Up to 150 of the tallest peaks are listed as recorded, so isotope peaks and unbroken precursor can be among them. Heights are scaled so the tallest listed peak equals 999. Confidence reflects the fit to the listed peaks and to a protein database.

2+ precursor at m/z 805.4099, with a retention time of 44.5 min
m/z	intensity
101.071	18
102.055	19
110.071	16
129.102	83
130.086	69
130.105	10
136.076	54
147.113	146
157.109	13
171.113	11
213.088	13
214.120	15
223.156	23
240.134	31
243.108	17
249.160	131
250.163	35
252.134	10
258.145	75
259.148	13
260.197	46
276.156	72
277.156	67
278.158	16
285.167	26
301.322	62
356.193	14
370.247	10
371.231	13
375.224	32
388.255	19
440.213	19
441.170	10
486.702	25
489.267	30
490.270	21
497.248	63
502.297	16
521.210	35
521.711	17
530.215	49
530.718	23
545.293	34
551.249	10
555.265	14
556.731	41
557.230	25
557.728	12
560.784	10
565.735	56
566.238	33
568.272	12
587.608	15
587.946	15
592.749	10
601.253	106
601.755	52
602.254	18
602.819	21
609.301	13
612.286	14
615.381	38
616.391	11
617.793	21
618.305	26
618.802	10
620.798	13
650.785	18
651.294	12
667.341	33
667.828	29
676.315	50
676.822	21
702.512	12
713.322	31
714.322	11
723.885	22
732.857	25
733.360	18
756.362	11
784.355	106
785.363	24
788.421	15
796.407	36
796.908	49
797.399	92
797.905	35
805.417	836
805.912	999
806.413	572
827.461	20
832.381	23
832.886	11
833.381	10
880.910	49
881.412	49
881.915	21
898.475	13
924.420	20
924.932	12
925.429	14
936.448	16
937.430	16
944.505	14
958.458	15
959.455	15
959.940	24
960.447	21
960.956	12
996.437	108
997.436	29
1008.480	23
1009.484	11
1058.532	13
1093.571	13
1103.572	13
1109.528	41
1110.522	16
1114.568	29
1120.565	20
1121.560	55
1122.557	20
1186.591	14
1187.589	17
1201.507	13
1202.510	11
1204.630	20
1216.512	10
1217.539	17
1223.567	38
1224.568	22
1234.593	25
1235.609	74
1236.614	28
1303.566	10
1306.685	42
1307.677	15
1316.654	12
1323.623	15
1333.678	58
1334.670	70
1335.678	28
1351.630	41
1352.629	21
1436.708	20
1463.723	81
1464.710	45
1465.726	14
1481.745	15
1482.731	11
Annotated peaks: no ion series assigned
Proposed peptide: unidentified
Neutral mass: 1608.805 Da

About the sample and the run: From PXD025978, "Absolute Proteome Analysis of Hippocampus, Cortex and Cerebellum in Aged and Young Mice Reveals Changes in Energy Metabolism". The origin of the sample is Mus musculus. The sample: strain: C57BL/10J; extract: SDS lysate, MED FASP LysC and trypsin digest. Proteolytic enzyme: trypsin. Instrument used: Q Exactive HF. Fragmentation used: HCD.